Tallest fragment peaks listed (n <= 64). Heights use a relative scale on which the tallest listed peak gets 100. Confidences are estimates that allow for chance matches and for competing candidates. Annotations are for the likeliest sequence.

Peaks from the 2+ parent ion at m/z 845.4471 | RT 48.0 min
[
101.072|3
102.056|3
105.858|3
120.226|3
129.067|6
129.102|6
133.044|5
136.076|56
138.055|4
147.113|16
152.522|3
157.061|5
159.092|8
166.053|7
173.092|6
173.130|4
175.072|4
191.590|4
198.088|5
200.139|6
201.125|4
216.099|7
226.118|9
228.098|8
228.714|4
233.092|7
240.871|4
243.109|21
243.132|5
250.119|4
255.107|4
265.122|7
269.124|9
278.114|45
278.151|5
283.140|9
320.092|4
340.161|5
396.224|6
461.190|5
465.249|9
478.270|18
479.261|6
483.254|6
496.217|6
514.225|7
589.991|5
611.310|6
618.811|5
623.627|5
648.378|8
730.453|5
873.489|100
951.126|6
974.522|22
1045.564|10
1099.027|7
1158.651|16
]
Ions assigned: 147.113 -> y1 +K, 278.151 -> y2 +M, 478.270 -> y4 +SL, 648.378 -> y6 +GL, 873.489 -> y8 +PQ, 974.522 -> y9 +T, 1045.564 -> y10 +A, 1158.651 -> y11 +L, 175.072 -> b2 +SS, 129.102 -> y1-H2O, 479.261 -> y9-NH3++, 157.061 -> b2-H2O, 228.098 -> b3-H2O, 514.225 -> b7-H2O, 198.088 -> int. SAG-H2O, 216.099 -> int. SAG, 283.140 -> int. PQG, 396.224 -> int. PQGL, 483.254 -> int. PQGLS, 101.072 -> immonium Q
Putative IDs: {"SSAGGTALATPQGLSLMK": "99%"}
Elemental formula: C71H124N20O25S
Monoisotopic mass: 1688.8767 Da
Precursor error: +1.7 ppm
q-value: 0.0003
Measured neutral mass: 1688.880 Da
Order not shown by the fragments: A3-A7, P11-Q12, G13-L14, S15-L16

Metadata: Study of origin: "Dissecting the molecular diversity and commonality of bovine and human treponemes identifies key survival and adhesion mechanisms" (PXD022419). Sample details: organism: Treponema pedis; material: cell pellet. The digesting enzyme was trypsin. MS instrument: Q Exactive.